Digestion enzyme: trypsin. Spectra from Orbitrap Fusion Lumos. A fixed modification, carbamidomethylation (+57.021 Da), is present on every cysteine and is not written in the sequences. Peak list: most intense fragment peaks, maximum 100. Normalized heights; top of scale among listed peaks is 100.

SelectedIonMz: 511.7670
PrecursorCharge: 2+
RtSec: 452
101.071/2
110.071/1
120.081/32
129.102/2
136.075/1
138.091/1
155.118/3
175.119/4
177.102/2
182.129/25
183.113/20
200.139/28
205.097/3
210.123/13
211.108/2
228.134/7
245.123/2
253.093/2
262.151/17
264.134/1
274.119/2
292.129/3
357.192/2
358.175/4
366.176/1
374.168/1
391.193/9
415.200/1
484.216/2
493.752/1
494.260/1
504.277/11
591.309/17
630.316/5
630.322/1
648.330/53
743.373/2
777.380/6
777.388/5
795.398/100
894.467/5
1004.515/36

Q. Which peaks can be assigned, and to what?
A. y1 +R at 175.119; y2 +S at 262.151; y3 +E at 391.193; y4 +L at 504.277; y5 +S at 591.309; y6 +G at 648.330; y7 +F at 795.398; y8 +V at 894.467; b2 +QV at 228.134; y2-NH3 at 245.123; y3-NH3 at 374.168; y6-H2O at 630.322; y7-H2O at 777.388; b2-H2O at 210.123; b2-NH3 at 211.108; b3-H2O at 357.192; b3-NH3 at 358.175; b4-NH3 at 415.200; b7-H2O at 743.373; a1 at 101.071; a2 at 200.139; int(FG-CO) at 177.102; int(FG) at 205.097; int(FGS-H2O) at 274.119; int(FGS) at 292.129; imm(F) at 120.081

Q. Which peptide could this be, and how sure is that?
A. {"QVFGSLESR": "firm"}